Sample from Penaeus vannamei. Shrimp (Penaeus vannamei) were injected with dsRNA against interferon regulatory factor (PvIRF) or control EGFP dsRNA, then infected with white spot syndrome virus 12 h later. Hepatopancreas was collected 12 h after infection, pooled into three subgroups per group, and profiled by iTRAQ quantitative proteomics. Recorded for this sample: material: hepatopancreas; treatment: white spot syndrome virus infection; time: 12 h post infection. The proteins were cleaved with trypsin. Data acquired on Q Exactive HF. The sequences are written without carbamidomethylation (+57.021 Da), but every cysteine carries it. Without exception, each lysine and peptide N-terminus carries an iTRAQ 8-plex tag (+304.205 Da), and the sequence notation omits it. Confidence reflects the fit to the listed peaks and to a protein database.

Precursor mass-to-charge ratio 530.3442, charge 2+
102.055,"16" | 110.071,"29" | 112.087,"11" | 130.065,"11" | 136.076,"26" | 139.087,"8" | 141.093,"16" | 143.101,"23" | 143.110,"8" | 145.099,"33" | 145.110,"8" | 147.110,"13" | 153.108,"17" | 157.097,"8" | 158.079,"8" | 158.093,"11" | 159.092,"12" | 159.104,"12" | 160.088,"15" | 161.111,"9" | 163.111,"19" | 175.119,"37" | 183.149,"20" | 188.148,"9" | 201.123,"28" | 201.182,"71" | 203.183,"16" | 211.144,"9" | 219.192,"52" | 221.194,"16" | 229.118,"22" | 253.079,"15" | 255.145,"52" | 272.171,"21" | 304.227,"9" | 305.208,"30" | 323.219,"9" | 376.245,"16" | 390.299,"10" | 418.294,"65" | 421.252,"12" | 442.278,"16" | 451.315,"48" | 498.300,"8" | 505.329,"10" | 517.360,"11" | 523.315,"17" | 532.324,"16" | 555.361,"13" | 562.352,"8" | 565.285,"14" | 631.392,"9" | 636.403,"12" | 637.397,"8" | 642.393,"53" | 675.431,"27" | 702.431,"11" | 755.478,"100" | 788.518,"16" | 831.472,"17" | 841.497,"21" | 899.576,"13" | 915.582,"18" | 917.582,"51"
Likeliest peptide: LSLGLPR
Estimated probability: 0.99
Molecular formula: C41[13C]7H86N13[15N]O12
Precursor error: -1.5 ppm
Cleavages seen: 6 of 6
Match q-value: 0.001
Precursor neutral mass: 1058.674 Da
Peaks accounted for:
112.087: immonium R-NH3
158.093: y1-NH3+
175.119: y1+
255.145: y2-NH3+
272.171: y2+
390.299: a1+
418.294: b1+
442.278: y4+
505.329: b2+
555.361: y5+
642.393: y6+
675.431: b4+
788.518: b5+